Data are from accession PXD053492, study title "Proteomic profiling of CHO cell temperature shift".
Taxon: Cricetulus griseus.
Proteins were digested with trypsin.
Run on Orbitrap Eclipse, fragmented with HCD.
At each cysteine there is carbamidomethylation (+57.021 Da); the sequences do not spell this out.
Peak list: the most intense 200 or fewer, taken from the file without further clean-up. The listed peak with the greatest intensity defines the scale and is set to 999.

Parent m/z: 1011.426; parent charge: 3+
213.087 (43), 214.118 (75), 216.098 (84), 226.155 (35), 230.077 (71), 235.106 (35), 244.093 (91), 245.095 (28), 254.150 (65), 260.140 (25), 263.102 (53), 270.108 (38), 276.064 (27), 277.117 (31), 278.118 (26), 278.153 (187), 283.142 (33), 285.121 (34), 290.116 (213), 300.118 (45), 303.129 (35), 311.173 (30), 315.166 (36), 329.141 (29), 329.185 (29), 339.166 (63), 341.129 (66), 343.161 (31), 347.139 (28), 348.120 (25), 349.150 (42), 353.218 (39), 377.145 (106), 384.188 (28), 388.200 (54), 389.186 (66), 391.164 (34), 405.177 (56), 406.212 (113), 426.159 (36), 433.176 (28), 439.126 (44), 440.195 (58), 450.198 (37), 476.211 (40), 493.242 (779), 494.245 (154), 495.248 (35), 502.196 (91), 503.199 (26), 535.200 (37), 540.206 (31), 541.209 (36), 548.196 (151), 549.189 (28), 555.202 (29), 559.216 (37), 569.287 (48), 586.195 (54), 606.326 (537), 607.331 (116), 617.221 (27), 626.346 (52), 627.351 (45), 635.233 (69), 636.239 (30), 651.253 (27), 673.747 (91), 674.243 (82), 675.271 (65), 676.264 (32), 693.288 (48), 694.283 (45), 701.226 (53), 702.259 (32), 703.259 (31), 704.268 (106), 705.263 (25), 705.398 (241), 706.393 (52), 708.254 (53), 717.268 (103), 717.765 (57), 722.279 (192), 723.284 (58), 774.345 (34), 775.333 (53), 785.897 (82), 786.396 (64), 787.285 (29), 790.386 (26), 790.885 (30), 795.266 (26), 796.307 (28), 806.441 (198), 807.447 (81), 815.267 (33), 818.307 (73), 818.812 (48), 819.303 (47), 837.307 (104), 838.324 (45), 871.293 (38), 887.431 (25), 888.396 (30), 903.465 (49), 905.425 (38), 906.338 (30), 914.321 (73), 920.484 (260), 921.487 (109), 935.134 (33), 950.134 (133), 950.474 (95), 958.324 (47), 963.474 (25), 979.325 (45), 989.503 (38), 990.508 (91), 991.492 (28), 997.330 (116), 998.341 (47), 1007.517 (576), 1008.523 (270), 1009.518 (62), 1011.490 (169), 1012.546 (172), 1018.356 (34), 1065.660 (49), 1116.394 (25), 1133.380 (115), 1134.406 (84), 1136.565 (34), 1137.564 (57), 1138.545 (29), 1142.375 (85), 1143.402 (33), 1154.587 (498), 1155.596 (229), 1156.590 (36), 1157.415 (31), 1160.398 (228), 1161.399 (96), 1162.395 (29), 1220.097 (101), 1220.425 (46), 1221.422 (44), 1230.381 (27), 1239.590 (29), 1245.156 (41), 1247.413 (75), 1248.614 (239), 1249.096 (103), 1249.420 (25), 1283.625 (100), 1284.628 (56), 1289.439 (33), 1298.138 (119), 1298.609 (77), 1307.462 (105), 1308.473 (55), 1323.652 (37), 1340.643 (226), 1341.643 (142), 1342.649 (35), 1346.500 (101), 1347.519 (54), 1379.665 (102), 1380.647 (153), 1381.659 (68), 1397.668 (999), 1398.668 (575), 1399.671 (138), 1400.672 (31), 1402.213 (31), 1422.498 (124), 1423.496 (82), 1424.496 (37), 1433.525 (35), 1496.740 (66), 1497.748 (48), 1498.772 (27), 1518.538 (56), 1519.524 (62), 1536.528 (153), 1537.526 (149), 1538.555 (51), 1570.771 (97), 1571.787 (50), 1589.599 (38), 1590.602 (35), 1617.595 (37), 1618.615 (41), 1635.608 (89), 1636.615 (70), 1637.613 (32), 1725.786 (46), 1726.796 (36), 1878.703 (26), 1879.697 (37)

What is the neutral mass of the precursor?
3031.256 Da, from (m/z − 1.00728) × 3.

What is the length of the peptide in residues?
A total of 27 residues.

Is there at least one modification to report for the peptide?
No, nothing to report.

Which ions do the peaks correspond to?
278.15 is y2 +MK; 406.21 is y3 +Q; 493.24 is y4 +S; 606.33 is y5 +I; 705.40 is y6 +V; 806.44 is y7 +T; 920.48 is y8 +N; 1007.52 is y9 +S; 1154.59 is y10 +F; 1283.63 is y11 +E; 1340.64 is y12 +G; 1397.67 is y13 +G; 1496.74 is y14 +V; 290.12 is b3 +MAS; 502.20 is b5 +PD; 559.22 is b6 +G; 722.28 is b7 +Y; 837.31 is b8 +D; 997.33 is b9 +C; 1160.40 is b10 +Y; 1307.46 is b11 +F; 1422.50 is b12 +D; 1536.53 is b13 +N; 1635.61 is b14 +V; 1878.70 is b17 +GGE; 260.14 is y2-H2O; 388.20 is y3-H2O; 389.19 is y3-NH3; 476.21 is y4-NH3; 903.47 is y8-NH3; 989.50 is y9-H2O; 1136.57 is y10-H2O; 1137.56 is y10-NH3; 569.29 is y10-NH3++; 1379.67 is y13-H2O; 1380.65 is y13-NH3; 541.21 is b6-H2O; 704.27 is b7-H2O; 979.33 is b9-H2O; 1518.54 is b13-H2O; 1617.60 is b14-H2O; 694.28 is a7; 213.09 is int. PD; 214.12 is int. NV; 216.10 is int. NT; 230.08 is int. DN; 235.11 is int. FS; 244.09 is int. GGE; 263.10 is int. FD; 270.11 is int. PDG; 276.06 is int. DC; 277.12 is int. EF; 285.12 is int. SNT-H2O; 300.12 is int. SPD; 303.13 is int. SNT; 315.17 is int. NTV; 343.16 is int. VGGE; 347.14 is int. SQM; 349.15 is int. FSN; 377.15 is int. FDN; 439.13 is int. YDC; 450.20 is int. FSNT; 540.21 is int. YFDN; 548.20 is int. PDGYD; 586.20 is int. DCYF; 245.10 is int. GGE M+1; 494.25 is y4 M+1; 495.25 is y4 M+2; 503.20 is b5 M+1; 607.33 is y5 M+1; 723.28 is b7 M+1; 807.45 is y7 M+1; 921.49 is y8 M+1; 998.34 is b9 M+1; 1008.52 is y9 M+1; 1009.52 is y9 M+2; 1155.60 is y10 M+1; 1156.59 is y10 M+2; 1161.40 is b10 M+1; 1162.40 is b10 M+2; 1284.63 is y11 M+1; 1308.47 is b11 M+1; 1341.64 is y12 M+1; 1342.65 is y12 M+2; 1381.66 is y13-NH3 M+1; 1398.67 is y13 M+1; 1399.67 is y13 M+2; 1400.67 is y13 M+3; 1423.50 is b12 M+1; 1424.50 is b12 M+2; 1497.75 is y14 M+1; 1537.53 is b13 M+1; 1636.62 is b14 M+1; 1637.61 is b14 M+2; 1879.70 is b17 M+1

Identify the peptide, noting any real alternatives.
#1 MASPDGYDCYFDNVGGEFSNTVISQMK, 99%

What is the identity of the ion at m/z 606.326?
That's y5 at m/z 606.326, in other words the last 5 residues (ISQMK), charge 1+.